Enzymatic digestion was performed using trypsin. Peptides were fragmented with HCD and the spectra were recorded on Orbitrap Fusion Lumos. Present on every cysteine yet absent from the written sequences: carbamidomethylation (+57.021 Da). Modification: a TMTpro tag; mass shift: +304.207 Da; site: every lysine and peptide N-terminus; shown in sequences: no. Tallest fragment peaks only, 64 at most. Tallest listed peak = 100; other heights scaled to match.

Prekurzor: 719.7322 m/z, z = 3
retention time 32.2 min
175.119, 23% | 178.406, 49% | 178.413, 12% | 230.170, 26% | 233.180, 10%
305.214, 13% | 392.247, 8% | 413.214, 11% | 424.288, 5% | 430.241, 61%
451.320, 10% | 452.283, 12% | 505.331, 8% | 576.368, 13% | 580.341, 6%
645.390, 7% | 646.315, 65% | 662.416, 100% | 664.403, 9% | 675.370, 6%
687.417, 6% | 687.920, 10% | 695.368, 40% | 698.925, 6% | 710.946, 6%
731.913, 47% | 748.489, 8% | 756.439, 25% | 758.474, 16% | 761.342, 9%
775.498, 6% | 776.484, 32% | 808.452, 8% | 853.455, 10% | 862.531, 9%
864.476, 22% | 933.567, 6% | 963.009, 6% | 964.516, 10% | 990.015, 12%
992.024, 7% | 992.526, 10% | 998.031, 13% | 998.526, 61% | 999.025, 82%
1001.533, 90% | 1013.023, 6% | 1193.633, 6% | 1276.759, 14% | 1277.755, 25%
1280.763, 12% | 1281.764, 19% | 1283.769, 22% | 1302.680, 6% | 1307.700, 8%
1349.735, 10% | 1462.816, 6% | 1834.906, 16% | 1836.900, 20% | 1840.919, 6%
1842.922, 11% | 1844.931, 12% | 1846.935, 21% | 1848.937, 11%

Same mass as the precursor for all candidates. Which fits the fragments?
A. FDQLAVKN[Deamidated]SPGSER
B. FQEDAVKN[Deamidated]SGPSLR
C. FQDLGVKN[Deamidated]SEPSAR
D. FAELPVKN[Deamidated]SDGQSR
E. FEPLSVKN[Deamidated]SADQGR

Answer: C
Ion types: b and y; matched: 10 for A, 5 for B, 17 for C, 4 for D and 4 for E.

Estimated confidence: confident
Assignments: 175.12 y1, 305.21 cleaved tag, 413.21 y4-NH3, 424.29 a1, 430.24 y4, 452.28 b1, 580.34 b2, 646.32 y6, 675.37 y10++, 695.37 b3, 698.93 b7++, 731.91 y11++, 756.44 b8++, 761.34 y7, 808.45 b4, 853.46 y13++, 864.48 b10++, 1193.63 y8, 1349.74 y10, 1462.82 y11